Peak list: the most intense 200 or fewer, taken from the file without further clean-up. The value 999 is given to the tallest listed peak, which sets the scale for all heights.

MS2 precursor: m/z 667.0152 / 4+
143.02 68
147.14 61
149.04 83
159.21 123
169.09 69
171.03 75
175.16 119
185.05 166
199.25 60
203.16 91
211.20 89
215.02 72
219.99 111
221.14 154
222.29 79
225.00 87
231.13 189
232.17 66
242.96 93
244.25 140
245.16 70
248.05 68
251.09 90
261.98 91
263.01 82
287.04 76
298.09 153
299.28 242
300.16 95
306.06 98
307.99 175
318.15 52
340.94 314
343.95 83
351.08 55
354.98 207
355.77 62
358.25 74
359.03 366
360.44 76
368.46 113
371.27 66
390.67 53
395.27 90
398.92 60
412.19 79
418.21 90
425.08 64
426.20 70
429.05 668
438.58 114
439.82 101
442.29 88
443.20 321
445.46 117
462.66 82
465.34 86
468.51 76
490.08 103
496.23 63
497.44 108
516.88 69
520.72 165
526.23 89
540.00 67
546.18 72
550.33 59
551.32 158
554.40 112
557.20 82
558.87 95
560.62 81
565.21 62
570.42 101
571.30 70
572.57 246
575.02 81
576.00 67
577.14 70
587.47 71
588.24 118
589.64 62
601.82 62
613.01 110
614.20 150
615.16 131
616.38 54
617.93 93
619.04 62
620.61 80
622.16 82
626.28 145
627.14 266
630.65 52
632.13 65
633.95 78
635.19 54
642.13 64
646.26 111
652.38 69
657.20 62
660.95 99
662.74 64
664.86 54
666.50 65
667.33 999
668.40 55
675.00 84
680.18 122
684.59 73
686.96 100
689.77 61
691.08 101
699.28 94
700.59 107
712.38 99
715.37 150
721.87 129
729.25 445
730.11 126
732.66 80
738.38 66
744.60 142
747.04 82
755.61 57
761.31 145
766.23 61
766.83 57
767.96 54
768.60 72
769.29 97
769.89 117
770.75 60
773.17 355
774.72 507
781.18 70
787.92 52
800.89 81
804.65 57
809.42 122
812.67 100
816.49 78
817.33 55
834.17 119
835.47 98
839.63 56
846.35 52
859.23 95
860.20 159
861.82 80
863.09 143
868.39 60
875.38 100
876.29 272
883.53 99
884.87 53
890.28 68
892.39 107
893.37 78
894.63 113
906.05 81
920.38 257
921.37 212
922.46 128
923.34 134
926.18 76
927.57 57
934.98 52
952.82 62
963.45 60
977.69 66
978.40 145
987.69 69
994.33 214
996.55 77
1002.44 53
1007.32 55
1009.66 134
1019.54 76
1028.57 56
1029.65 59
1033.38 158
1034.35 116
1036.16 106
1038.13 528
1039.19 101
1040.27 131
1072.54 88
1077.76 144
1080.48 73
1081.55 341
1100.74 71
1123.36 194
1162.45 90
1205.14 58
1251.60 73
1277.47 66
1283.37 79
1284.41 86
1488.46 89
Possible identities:
#1 DDIC(cam)SGYETHGEFDYFN(deam)GNHMR (prob. 0.55)
#2 DDIC(cam)SGYETHGEFDYFNGN(deam)HMR (prob. 0.40)
Protein match: Uncharacterized protein (HMPREF0389_00225, D6GRL9) | Species: Filifactor alocis | Measured neutral mass: 2664.032 Da
Identified fragments for the leading candidate:
y1 175.16
b2 231.13
y2 306.06
y3 443.20
y4 557.20
y5 614.20
y6 729.25
y6 13C 730.11
y19+++ 774.72
y13++ or y20+++ 812.67
y7 876.29
y16++ 1009.66
y17++ 1038.13
y18++ 1081.55

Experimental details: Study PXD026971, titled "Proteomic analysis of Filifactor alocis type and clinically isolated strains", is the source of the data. The sample was prepared from Filifactor alocis. Conditions of this sample: material: cells; medium: fastidious anaerobe agar; time: 3 days; extract: tryptic digest (PreOmics iST). The enzyme used for digestion was trypsin. Instrument: Orbitrap Fusion (fragmentation by HCD). Fragment m/z values are accurate only to about 0.5.